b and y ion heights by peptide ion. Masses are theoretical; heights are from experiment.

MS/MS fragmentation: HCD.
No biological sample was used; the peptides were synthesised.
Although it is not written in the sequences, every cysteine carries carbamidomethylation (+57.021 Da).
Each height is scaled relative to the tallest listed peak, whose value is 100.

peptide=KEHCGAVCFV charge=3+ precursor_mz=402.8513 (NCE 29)
118.086 70.1 <y(1)>
258.145 2.1 <b(2)>
265.155 16.8 <y(2)>
278.121 1.4 <b(4) 2+>
306.632 2.9 <b(5) 2+>
342.150 43.6 <b(6) 2+>
391.684 100.0 <b(7) 2+>
395.204 6.7 <b(3)>
471.700 87.8 <b(8) 2+>
545.234 5.3 <b(9) 2+>
555.234 5.0 <b(4)>
612.256 2.9 <b(5)>
683.293 34.5 <b(6)>
782.361 55.1 <b(7)>
942.392 19.0 <b(8)>

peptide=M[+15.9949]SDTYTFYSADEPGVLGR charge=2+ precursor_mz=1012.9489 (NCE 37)
175.119 15.3 <y(1)>
232.140 11.4 <y(2)>
235.075 23.2 <b(2)>
345.224 14.1 <y(3)>
350.102 13.5 <b(3)>
444.293 3.0 <y(4)>
451.149 14.3 <b(4)>
501.314 3.8 <y(5)>
598.367 100.0 <y(6)>
614.213 1.3 <b(5)>
715.260 1.1 <b(6)>
727.410 61.3 <y(7)>
842.437 10.9 <y(8)>
913.474 15.6 <y(9)>
1000.506 38.1 <y(10)>
1163.569 35.2 <y(11)>
1310.638 26.1 <y(12)>
1411.685 26.4 <y(13)>
1574.749 7.3 <y(14)>
1675.796 2.6 <y(15)>

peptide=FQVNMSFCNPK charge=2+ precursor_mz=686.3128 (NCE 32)
147.113 12.0 <y(1)>
244.166 32.4 <y(2)>
276.134 100.0 <b(2)>
358.208 18.0 <y(3)>
375.203 9.8 <b(3)>
489.246 2.0 <b(4)>
518.239 20.1 <y(4)>
620.286 3.2 <b(5)>
665.308 25.1 <y(5)>
752.340 52.9 <y(6)>
883.380 38.4 <y(7)>
997.423 66.1 <y(8)>
1096.491 70.7 <y(9)>

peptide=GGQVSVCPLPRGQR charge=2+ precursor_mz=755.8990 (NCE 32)
115.050 7.4 <b(2)>
175.119 81.2 <y(1)>
243.109 100.0 <b(3)>
342.177 18.1 <b(4)>
360.199 51.4 <y(3)>
412.248 17.0 <y(7) 2+>
492.264 12.4 <y(8) 2+>
528.278 11.8 <b(6)>
585.314 52.8 <y(10) 2+>
613.353 32.9 <y(5)>
634.848 30.1 <y(11) 2+>
688.308 15.9 <b(7)>
727.388 11.2 <y(13) 2+>
823.490 64.4 <y(7)>
898.445 13.2 <b(9)>
983.520 36.5 <y(8)>
1082.589 28.9 <y(9)>
1169.621 43.5 <y(10)>
1336.679 17.8 <b(13)>

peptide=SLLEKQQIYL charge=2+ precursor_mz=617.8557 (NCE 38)
132.102 22.7 <y(1)>
201.123 100.0 <b(2)>
295.165 78.6 <y(2)>
314.207 30.0 <b(3)>
414.235 3.2 <b(7) 2+>
443.250 22.9 <b(4)>
536.308 2.7 <y(4)>
571.345 9.7 <b(5)>
664.366 4.7 <y(5)>
699.404 44.7 <b(6)>
792.461 10.1 <y(6)>
827.462 64.2 <b(7)>
921.504 3.0 <y(7)>
940.546 18.8 <b(8)>
1034.588 4.5 <y(8)>

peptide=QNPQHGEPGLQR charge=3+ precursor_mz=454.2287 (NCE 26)
175.119 9.7 <y(1)>
243.109 12.0 <b(2)>
285.672 78.0 <y(5) 2+>
303.178 9.4 <y(2)>
447.233 26.1 <y(8) 2+>
473.283 18.6 <y(4)>
511.262 13.1 <y(9) 2+>
559.789 100.0 <y(10) 2+>
570.336 91.6 <y(5)>
616.810 15.6 <y(11) 2+>
756.400 13.7 <y(7)>
893.459 9.0 <y(8)>

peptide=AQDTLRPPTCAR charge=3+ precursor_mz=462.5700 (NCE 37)
175.119 37.7 <y(1)>
200.103 20.8 <b(2)>
246.156 5.0 <y(2)>
302.647 3.8 <y(5) 2+>
315.130 2.1 <b(3)>
351.174 26.1 <y(6) 2+>
406.187 6.0 <y(3)>
416.178 1.3 <b(4)>
429.224 18.0 <y(7) 2+>
485.766 19.3 <y(8) 2+>
507.234 5.4 <y(4)>
536.290 71.7 <y(9) 2+>
593.803 100.0 <y(10) 2+>
604.287 21.4 <y(5)>
606.296 1.8 <b(11) 2+>
657.833 8.2 <y(11) 2+>
701.340 96.7 <y(6)>

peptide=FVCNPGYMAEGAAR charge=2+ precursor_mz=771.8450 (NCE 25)
246.156 2.6 <y(2)>
247.144 15.2 <b(2)>
374.215 6.4 <y(4)>
407.175 22.0 <b(3)>
503.257 7.5 <y(5)>
511.740 19.0 <y(10) 2+>
521.218 12.9 <b(4)>
568.761 3.5 <y(11) 2+>
574.294 11.4 <y(6)>
648.777 26.1 <y(12) 2+>
698.311 2.2 <y(13) 2+>
705.335 28.4 <y(7)>
868.398 8.2 <y(8)>
925.420 14.8 <y(9)>
1022.472 100.0 <y(10)>
1136.515 29.1 <y(11)>
1296.546 17.1 <y(12)>
1297.534 7.1 <b(12)>